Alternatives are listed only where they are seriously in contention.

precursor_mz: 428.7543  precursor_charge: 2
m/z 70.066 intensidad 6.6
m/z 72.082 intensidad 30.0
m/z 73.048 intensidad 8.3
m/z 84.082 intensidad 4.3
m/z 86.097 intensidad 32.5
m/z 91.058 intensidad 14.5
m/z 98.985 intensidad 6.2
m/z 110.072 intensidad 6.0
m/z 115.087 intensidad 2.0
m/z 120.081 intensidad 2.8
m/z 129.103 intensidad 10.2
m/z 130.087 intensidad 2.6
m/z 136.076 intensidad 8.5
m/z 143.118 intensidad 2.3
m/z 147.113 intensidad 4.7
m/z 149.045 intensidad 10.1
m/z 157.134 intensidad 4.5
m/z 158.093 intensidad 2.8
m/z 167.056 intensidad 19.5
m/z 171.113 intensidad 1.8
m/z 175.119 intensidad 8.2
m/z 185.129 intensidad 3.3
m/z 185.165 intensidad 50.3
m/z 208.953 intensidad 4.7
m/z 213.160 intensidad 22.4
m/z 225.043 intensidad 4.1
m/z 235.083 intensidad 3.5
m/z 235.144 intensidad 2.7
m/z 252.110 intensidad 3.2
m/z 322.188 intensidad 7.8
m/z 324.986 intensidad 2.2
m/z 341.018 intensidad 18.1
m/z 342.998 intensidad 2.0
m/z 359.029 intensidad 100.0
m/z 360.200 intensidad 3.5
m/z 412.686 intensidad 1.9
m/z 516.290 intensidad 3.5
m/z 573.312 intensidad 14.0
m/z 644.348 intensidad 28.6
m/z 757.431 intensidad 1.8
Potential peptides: {"VLAGGVANR": "near certain, 99%"}
Mods: none | Molecular formula: C36H65N13O11 | Precursor error: +1.6 ppm | Intensity explained: 45% | Bonds covered: 6 of 8 | Species: Ectocarpus siliculosus | Stretches of unproven order: G5-V6, A7-N8
Explained peaks:
* 72.082 = imm. V
* 86.097 = imm. L/I
* 143.118 = VA-CO internal
* 157.134 = LA-CO internal
* 158.093 = y1-NH3
* 171.113 = VA internal
* 175.119 = y1
* 185.129 = LA internal
* 185.165 = a2
* 213.160 = b2
* 360.200 = y3
* 516.290 = y5
* 573.312 = y6
* 644.348 = y7
* 757.431 = y8

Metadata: Biological source: Ectocarpus siliculosus. Recorded for this sample: strain: Ec32; material: histones from isolated nuclei; extract: acid-extracted histones, SDS-PAGE gel band, protease digest. The protease here was trypsin. Tandem mass spectra were obtained on Q Exactive HF-X by means of HCD fragmentation.